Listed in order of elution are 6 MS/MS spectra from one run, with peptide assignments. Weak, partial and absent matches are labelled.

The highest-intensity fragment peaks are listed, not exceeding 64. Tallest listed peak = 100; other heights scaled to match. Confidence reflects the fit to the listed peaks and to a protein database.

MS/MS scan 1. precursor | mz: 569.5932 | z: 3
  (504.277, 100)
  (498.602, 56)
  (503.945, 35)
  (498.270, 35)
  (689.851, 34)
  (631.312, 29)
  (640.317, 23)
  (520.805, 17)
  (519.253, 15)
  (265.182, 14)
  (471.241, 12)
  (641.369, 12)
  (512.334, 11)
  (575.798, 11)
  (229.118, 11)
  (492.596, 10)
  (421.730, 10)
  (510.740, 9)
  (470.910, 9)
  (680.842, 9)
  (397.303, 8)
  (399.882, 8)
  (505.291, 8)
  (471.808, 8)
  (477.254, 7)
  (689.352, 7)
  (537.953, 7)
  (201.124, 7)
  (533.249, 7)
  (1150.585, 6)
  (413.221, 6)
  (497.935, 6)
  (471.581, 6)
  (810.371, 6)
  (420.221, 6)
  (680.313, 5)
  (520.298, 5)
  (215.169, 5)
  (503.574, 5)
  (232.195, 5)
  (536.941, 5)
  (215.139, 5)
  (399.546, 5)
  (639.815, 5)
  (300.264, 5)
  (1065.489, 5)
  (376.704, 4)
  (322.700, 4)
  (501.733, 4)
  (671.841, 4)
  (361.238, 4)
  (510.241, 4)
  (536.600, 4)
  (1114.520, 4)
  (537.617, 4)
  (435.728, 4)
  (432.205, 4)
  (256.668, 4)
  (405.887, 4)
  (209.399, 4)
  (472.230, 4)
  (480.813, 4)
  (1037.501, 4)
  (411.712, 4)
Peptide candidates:
- K[Label:2H(4)]VELS[Phospho]ES[Phospho]EEDK[Label:2H(4)]GGK[Label:2H(4)] [0.80]
Labelled peaks:
  (504.277, 100) unknown
  (498.602, 56) unknown
  (503.945, 35) unknown
  (498.270, 35) unknown
  (689.851, 34) unknown
  (631.312, 29) unknown
  (640.317, 23) unknown
  (520.805, 17) unknown
  (519.253, 15) unknown
  (265.182, 14) y3
  (471.241, 12) unknown
  (641.369, 12) y6
  (512.334, 11) y5
  (575.798, 11) unknown
  (229.118, 11) unknown
  (492.596, 10) unknown
  (421.730, 10) unknown
  (510.740, 9) unknown
  (470.910, 9) unknown
  (680.842, 9) unknown
  (397.303, 8) y4
  (399.882, 8) unknown
  (505.291, 8) unknown
  (471.808, 8) unknown
  (477.254, 7) unknown
  (689.352, 7) unknown
  (537.953, 7) unknown
  (201.124, 7) unknown
  (533.249, 7) unknown
  (1150.585, 6) unknown
  (413.221, 6) unknown
  (497.935, 6) unknown
  (471.581, 6) unknown
  (810.371, 6) unknown
  (420.221, 6) y8-H3PO4++
  (680.313, 5) unknown
  (520.298, 5) unknown
  (215.169, 5) b2-NH3
  (503.574, 5) unknown
  (232.195, 5) b2
  (536.941, 5) prec-H3PO4+++
  (215.139, 5) unknown
  (399.546, 5) unknown
  (639.815, 5) unknown
  (300.264, 5) unknown
  (1065.489, 5) unknown
  (376.704, 4) y7-H2O++
  (322.700, 4) unknown
  (501.733, 4) unknown
  (671.841, 4) unknown
  (361.238, 4) b3
  (510.241, 4) unknown
  (536.600, 4) unknown
  (1114.520, 4) unknown
  (537.617, 4) unknown
  (435.728, 4) unknown
  (432.205, 4) unknown
  (256.668, 4) y5++
  (405.887, 4) unknown
  (209.399, 4) unknown
  (472.230, 4) unknown
  (480.813, 4) unknown
  (1037.501, 4) unknown
  (411.712, 4) unknown

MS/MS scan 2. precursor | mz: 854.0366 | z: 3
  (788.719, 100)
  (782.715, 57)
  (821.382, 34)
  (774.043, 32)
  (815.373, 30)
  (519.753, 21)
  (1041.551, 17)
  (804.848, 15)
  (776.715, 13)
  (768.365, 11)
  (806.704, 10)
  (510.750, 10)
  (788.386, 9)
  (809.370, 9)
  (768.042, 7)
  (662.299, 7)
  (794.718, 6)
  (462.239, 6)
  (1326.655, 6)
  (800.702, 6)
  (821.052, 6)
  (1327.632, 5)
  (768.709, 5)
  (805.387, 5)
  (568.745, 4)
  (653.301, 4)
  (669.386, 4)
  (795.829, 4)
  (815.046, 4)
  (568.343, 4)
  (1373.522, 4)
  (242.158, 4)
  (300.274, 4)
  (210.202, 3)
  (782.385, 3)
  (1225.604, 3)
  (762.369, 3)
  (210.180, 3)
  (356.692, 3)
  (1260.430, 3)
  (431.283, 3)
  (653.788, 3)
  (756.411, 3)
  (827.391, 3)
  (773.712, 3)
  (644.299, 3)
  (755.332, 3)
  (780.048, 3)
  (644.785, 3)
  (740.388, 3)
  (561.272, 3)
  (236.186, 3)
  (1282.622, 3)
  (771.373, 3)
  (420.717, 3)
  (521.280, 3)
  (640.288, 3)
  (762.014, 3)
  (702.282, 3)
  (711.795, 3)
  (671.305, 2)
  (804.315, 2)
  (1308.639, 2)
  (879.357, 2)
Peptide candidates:
- ER[Label:13C(6)]R[Label:13C(6)]EEQT[Phospho]DTS[Phospho]DGESVTHHIR[Label:13C(6)] [0.90]
- ER[Label:13C(6)]R[Label:13C(6)]EEQT[Phospho]DT[Phospho]SDGESVTHHIR[Label:13C(6)] [0.05]
PTMs: a heavy SILAC label on R2, a heavy SILAC label on R3, phosphorylation on T7, phosphorylation on S10 and a heavy SILAC label on R20 | Molecular formula: C76[13C]18H154N34O45P2 | Precursor error: -0.3 ppm | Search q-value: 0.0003 | Taxon: Homo sapiens
Labelled peaks under the best match:
  (788.719, 100) unknown
  (782.715, 57) unknown
  (821.382, 34) prec-H3PO4+++
  (774.043, 32) unknown
  (815.373, 30) unknown
  (519.753, 21) b8-H3PO4++
  (1041.551, 17) y9
  (804.848, 15) unknown
  (776.715, 13) unknown
  (768.365, 11) unknown
  (806.704, 10) unknown
  (510.750, 10) unknown
  (788.386, 9) unknown
  (809.370, 9) unknown
  (768.042, 7) unknown
  (662.299, 7) y11++
  (794.718, 6) unknown
  (462.239, 6) b7-H3PO4++
  (1326.655, 6) y12-H3PO4
  (800.702, 6) unknown
  (821.052, 6) unknown
  (1327.632, 5) unknown
  (768.709, 5) unknown
  (805.387, 5) unknown
  (568.745, 4) b8++
  (653.301, 4) unknown
  (669.386, 4) y5
  (795.829, 4) unknown
  (815.046, 4) unknown
  (568.343, 4) y4
  (1373.522, 4) unknown
  (242.158, 4) unknown
  (300.274, 4) unknown
  (210.202, 3) unknown
  (782.385, 3) unknown
  (1225.604, 3) y11-H3PO4
  (762.369, 3) unknown
  (210.180, 3) unknown
  (356.692, 3) b5++
  (1260.430, 3) unknown
  (431.283, 3) y3
  (653.788, 3) b10-H3PO4++
  (756.411, 3) unknown
  (827.391, 3) unknown
  (773.712, 3) unknown
  (644.299, 3) unknown
  (755.332, 3) unknown
  (780.048, 3) unknown
  (644.785, 3) unknown
  (740.388, 3) unknown
  (561.272, 3) unknown
  (236.186, 3) unknown
  (1282.622, 3) unknown
  (771.373, 3) unknown
  (420.717, 3) b6++
  (521.280, 3) y9++
  (640.288, 3) unknown
  (762.014, 3) unknown
  (702.282, 3) unknown
  (711.795, 3) unknown
  (671.305, 2) unknown
  (804.315, 2) b13-H3PO4++
  (1308.639, 2) unknown
  (879.357, 2) unknown

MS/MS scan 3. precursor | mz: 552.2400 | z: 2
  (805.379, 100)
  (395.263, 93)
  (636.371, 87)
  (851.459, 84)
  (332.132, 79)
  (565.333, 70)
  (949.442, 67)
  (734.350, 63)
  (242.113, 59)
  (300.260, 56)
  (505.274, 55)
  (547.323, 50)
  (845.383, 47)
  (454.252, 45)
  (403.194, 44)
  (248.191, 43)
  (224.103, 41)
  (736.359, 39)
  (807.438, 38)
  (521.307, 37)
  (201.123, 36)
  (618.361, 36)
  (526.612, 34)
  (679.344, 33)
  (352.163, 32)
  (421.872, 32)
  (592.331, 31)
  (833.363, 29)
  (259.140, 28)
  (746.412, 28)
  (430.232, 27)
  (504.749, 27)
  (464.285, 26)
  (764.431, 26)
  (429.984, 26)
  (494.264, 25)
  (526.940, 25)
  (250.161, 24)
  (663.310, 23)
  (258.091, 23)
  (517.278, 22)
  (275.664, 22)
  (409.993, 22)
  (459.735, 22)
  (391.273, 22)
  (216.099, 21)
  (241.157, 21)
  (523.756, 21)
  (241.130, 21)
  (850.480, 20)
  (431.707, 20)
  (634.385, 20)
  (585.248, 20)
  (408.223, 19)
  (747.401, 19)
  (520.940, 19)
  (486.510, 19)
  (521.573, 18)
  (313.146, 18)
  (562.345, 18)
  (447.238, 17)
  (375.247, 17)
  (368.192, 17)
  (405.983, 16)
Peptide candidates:
- SLS[Phospho]GSSPC[Carbamidomethyl]PK[Label:2H(4)] [0.98]
PTMs: phosphorylation on S3, carbamidomethylation on C8 and a SILAC label on K10 | Molecular formula: C41H67[2H]4N12O19PS | Precursor error: -1.2 ppm | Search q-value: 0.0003 | Taxon: Homo sapiens
Labelled peaks:
  (805.379, 100) y8-H3PO4
  (395.263, 93) unknown
  (636.371, 87) unknown
  (851.459, 84) unknown
  (332.132, 79) unknown
  (565.333, 70) unknown
  (949.442, 67) unknown
  (734.350, 63) unknown
  (242.113, 59) unknown
  (300.260, 56) unknown
  (505.274, 55) y4
  (547.323, 50) unknown
  (845.383, 47) unknown
  (454.252, 45) unknown
  (403.194, 44) y8-H3PO4++
  (248.191, 43) y2
  (224.103, 41) unknown
  (736.359, 39) y7
  (807.438, 38) unknown
  (521.307, 37) unknown
  (201.123, 36) b2
  (618.361, 36) unknown
  (526.612, 34) unknown
  (679.344, 33) y6
  (352.163, 32) unknown
  (421.872, 32) unknown
  (592.331, 31) unknown
  (833.363, 29) unknown
  (259.140, 28) unknown
  (746.412, 28) unknown
  (430.232, 27) unknown
  (504.749, 27) unknown
  (464.285, 26) unknown
  (764.431, 26) unknown
  (429.984, 26) unknown
  (494.264, 25) unknown
  (526.940, 25) unknown
  (250.161, 24) unknown
  (663.310, 23) unknown
  (258.091, 23) unknown
  (517.278, 22) unknown
  (275.664, 22) unknown
  (409.993, 22) unknown
  (459.735, 22) y9-H3PO4++
  (391.273, 22) unknown
  (216.099, 21) unknown
  (241.157, 21) unknown
  (523.756, 21) unknown
  (241.130, 21) unknown
  (850.480, 20) unknown
  (431.707, 20) unknown
  (634.385, 20) unknown
  (585.248, 20) unknown
  (408.223, 19) y3
  (747.401, 19) unknown
  (520.940, 19) unknown
  (486.510, 19) unknown
  (521.573, 18) unknown
  (313.146, 18) unknown
  (562.345, 18) unknown
  (447.238, 17) unknown
  (375.247, 17) unknown
  (368.192, 17) unknown
  (405.983, 16) unknown

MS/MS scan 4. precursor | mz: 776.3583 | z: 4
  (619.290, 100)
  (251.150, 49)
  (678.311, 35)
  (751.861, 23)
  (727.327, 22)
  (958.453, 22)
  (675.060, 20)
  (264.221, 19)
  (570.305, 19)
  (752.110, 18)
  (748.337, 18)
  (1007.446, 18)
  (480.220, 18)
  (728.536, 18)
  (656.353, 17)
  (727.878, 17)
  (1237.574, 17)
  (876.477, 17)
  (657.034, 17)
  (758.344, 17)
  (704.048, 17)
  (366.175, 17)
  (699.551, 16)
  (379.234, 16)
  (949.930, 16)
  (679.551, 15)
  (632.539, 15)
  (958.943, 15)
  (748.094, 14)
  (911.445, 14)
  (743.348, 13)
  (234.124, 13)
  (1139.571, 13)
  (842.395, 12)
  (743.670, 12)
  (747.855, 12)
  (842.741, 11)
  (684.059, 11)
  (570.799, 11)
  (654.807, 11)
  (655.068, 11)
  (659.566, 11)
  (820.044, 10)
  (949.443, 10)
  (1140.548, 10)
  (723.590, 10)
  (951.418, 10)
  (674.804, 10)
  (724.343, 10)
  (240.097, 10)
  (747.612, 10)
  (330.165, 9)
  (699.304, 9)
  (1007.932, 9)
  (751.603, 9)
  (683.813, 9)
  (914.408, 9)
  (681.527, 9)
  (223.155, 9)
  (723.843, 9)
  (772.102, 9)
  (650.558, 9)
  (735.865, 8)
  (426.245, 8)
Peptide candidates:
- LHDNPLTDENK[Label:2H(4)]EHEADTANM[Oxidation]S[Phospho]DK[Label:2H(4)]ELK[Label:2H(4)] [0.15]
- LHDNPLT[Phospho]DENK[Label:2H(4)]EHEADTANM[Oxidation]SDK[Label:2H(4)]ELK[Label:2H(4)] [0.10]
- LHDNPLTDENK[Label:2H(4)]EHEADT[Phospho]ANM[Oxidation]SDK[Label:2H(4)]ELK[Label:2H(4)] [0.05]
Labelled peaks under the best match:
  (619.290, 100) unknown
  (251.150, 49) b2
  (678.311, 35) y11++
  (751.861, 23) prec-H3PO4++++
  (727.327, 22) unknown
  (958.453, 22) unknown
  (675.060, 20) unknown
  (264.221, 19) y2
  (570.305, 19) unknown
  (752.110, 18) prec-H3PO4++++ 13C
  (748.337, 18) unknown
  (1007.446, 18) unknown
  (480.220, 18) b4
  (728.536, 18) unknown
  (656.353, 17) unknown
  (727.878, 17) unknown
  (1237.574, 17) unknown
  (876.477, 17) unknown
  (657.034, 17) unknown
  (758.344, 17) unknown
  (704.048, 17) unknown
  (366.175, 17) b3
  (699.551, 16) unknown
  (379.234, 16) unknown
  (949.930, 16) unknown
  (679.551, 15) unknown
  (632.539, 15) unknown
  (958.943, 15) unknown
  (748.094, 14) unknown
  (911.445, 14) unknown
  (743.348, 13) unknown
  (234.124, 13) unknown
  (1139.571, 13) unknown
  (842.395, 12) unknown
  (743.670, 12) unknown
  (747.855, 12) unknown
  (842.741, 11) unknown
  (684.059, 11) unknown
  (570.799, 11) unknown
  (654.807, 11) unknown
  (655.068, 11) unknown
  (659.566, 11) unknown
  (820.044, 10) unknown
  (949.443, 10) unknown
  (1140.548, 10) unknown
  (723.590, 10) unknown
  (951.418, 10) y24+++
  (674.804, 10) unknown
  (724.343, 10) unknown
  (240.097, 10) unknown
  (747.612, 10) unknown
  (330.165, 9) unknown
  (699.304, 9) unknown
  (1007.932, 9) unknown
  (751.603, 9) unknown
  (683.813, 9) unknown
  (914.408, 9) unknown
  (681.527, 9) unknown
  (223.155, 9) a2
  (723.843, 9) unknown
  (772.102, 9) prec-NH3++++
  (650.558, 9) unknown
  (735.865, 8) unknown
  (426.245, 8) unknown

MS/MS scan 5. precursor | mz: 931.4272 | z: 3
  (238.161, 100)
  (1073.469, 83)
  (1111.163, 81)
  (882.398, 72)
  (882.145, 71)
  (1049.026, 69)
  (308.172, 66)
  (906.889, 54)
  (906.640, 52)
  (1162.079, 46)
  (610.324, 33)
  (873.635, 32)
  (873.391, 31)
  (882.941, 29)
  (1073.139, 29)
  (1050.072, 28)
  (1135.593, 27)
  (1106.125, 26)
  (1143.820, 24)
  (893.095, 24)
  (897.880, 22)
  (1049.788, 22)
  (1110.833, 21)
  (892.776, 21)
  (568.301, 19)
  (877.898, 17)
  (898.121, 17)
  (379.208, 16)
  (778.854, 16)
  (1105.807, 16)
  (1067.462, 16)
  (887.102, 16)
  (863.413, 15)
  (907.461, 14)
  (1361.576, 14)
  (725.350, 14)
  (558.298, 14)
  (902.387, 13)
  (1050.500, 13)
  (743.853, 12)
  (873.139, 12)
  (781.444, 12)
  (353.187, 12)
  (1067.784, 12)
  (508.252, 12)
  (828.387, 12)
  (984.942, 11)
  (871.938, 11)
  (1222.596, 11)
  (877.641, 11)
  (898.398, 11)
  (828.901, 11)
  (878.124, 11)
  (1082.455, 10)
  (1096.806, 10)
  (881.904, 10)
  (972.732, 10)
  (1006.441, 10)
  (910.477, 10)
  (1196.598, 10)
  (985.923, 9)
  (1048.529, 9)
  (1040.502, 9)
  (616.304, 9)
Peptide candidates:
- AGSSS[Phospho]PEPWAR[Label:13C(6)]PSC[Carbamidomethyl]TPQEGGC[Carbamidomethyl]PR[Label:13C(6)]PK[Label:2H(4)] [0.80]
- AGS[Phospho]SSPEPWAR[Label:13C(6)]PSC[Carbamidomethyl]TPQEGGC[Carbamidomethyl]PR[Label:13C(6)]PK[Label:2H(4)] [0.05]
Taxon: Homo sapiens
Labelled peaks under the best match:
  (238.161, 100) unknown
  (1073.469, 83) unknown
  (1111.163, 81) unknown
  (882.398, 72) unknown
  (882.145, 71) unknown
  (1049.026, 69) y18++
  (308.172, 66) unknown
  (906.889, 54) unknown
  (906.640, 52) unknown
  (1162.079, 46) y20++
  (610.324, 33) unknown
  (873.635, 32) unknown
  (873.391, 31) unknown
  (882.941, 29) unknown
  (1073.139, 29) unknown
  (1050.072, 28) unknown
  (1135.593, 27) y10
  (1106.125, 26) unknown
  (1143.820, 24) unknown
  (893.095, 24) unknown
  (897.880, 22) unknown
  (1049.788, 22) unknown
  (1110.833, 21) unknown
  (892.776, 21) unknown
  (568.301, 19) y10++
  (877.898, 17) unknown
  (898.121, 17) unknown
  (379.208, 16) unknown
  (778.854, 16) unknown
  (1105.807, 16) unknown
  (1067.462, 16) unknown
  (887.102, 16) unknown
  (863.413, 15) y15-NH3++
  (907.461, 14) y16++
  (1361.576, 14) unknown
  (725.350, 14) unknown
  (558.298, 14) unknown
  (902.387, 13) unknown
  (1050.500, 13) unknown
  (743.853, 12) unknown
  (873.139, 12) unknown
  (781.444, 12) y7
  (353.187, 12) unknown
  (1067.784, 12) unknown
  (508.252, 12) unknown
  (828.387, 12) unknown
  (984.942, 11) unknown
  (871.938, 11) y15++
  (1222.596, 11) unknown
  (877.641, 11) unknown
  (898.398, 11) unknown
  (828.901, 11) unknown
  (878.124, 11) unknown
  (1082.455, 10) unknown
  (1096.806, 10) unknown
  (881.904, 10) unknown
  (972.732, 10) unknown
  (1006.441, 10) unknown
  (910.477, 10) y8
  (1196.598, 10) y21-H3PO4++
  (985.923, 9) b19-H3PO4++
  (1048.529, 9) unknown
  (1040.502, 9) y18-NH3++
  (616.304, 9) unknown

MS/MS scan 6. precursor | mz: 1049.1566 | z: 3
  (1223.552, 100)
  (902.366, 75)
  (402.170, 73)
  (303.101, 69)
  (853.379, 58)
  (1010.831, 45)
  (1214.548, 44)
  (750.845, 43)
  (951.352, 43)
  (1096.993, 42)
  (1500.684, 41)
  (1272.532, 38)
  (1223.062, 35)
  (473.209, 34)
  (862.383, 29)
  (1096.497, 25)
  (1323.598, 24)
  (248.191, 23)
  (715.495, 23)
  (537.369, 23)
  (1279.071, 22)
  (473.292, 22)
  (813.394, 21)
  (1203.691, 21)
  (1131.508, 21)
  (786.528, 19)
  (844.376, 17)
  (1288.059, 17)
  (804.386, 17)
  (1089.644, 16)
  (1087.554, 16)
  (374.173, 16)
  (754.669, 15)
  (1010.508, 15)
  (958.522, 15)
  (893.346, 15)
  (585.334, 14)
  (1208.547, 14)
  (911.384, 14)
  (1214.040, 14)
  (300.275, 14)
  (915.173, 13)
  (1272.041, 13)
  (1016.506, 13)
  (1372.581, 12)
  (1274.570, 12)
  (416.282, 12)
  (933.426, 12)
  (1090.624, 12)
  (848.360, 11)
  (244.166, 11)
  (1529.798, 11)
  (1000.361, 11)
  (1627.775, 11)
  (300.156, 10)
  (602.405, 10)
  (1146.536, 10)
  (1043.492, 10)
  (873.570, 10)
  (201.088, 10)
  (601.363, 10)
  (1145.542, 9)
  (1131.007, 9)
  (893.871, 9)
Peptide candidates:
- R[Label:13C(6)]LAALALASSENSSST[Phospho]PEEC[Carbamidomethyl]EEMSEK[Label:2H(4)]PK[Label:2H(4)] [0.30]
- R[Label:13C(6)]LAALALASSENSS[Phospho]STPEEC[Carbamidomethyl]EEMSEK[Label:2H(4)]PK[Label:2H(4)] [0.25]
- R[Label:13C(6)]LAALALASSENS[Phospho]SSTPEEC[Carbamidomethyl]EEMSEK[Label:2H(4)]PK[Label:2H(4)] [0.20]
- R[Label:13C(6)]LAALALASSENSSS[Phospho]TPEEC[Carbamidomethyl]EEMSEK[Label:2H(4)]PK[Label:2H(4)] [0.10]
Taxon: Homo sapiens
Labelled peaks under the best match:
  (1223.552, 100) y22-H3PO4++
  (902.366, 75) unknown
  (402.170, 73) unknown
  (303.101, 69) unknown
  (853.379, 58) unknown
  (1010.831, 45) unknown
  (1214.548, 44) unknown
  (750.845, 43) y12++
  (951.352, 43) unknown
  (1096.993, 42) b21-H3PO4++ 13C
  (1500.684, 41) y12
  (1272.532, 38) y22++
  (1223.062, 35) unknown
  (473.209, 34) unknown
  (862.383, 29) unknown
  (1096.497, 25) b21-H3PO4++
  (1323.598, 24) unknown
  (248.191, 23) y2
  (715.495, 23) b7
  (537.369, 23) unknown
  (1279.071, 22) unknown
  (473.292, 22) unknown
  (813.394, 21) unknown
  (1203.691, 21) b12
  (1131.508, 21) unknown
  (786.528, 19) b8
  (844.376, 17) unknown
  (1288.059, 17) unknown
  (804.386, 17) unknown
  (1089.644, 16) b11
  (1087.554, 16) unknown
  (374.173, 16) unknown
  (754.669, 15) unknown
  (1010.508, 15) unknown
  (958.522, 15) unknown
  (893.346, 15) unknown
  (585.334, 14) unknown
  (1208.547, 14) unknown
  (911.384, 14) unknown
  (1214.040, 14) unknown
  (300.275, 14) unknown
  (915.173, 13) unknown
  (1272.041, 13) unknown
  (1016.506, 13) prec-H3PO4+++
  (1372.581, 12) unknown
  (1274.570, 12) y10
  (416.282, 12) unknown
  (933.426, 12) unknown
  (1090.624, 12) unknown
  (848.360, 11) unknown
  (244.166, 11) unknown
  (1529.798, 11) unknown
  (1000.361, 11) unknown
  (1627.775, 11) b16-H2O
  (300.156, 10) unknown
  (602.405, 10) b6
  (1146.536, 10) y9 13C
  (1043.492, 10) prec-NH3+++
  (873.570, 10) b9
  (201.088, 10) unknown
  (601.363, 10) unknown
  (1145.542, 9) y9
  (1131.007, 9) unknown
  (893.871, 9) unknown

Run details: Taxonomy: Homo sapiens. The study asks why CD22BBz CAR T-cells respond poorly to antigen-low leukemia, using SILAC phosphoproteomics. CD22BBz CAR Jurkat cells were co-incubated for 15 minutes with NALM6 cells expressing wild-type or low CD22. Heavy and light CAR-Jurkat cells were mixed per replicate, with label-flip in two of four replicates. SDS/TCEP lysis, SP3 digestion with Lys-C/trypsin, TiO2 then Fe-NTA phosphopeptide enrichment, high-pH C18 fractionation into 12 concatenated fractions; SILAC (light/medium/heavy) analysed on Q Exactive HF-X. Sample details: strain: Jurkat (CD22BBz CAR clone) co-incubated with NALM6; material: cells; time: 15 min co-incubation; extract: phosphopeptides (TiO2 and Fe-NTA enrichment); fraction: high pH fraction 5. Proteolysis was carried out with trypsin. MS2 spectra: HCD, acquired on Q Exactive HF-X.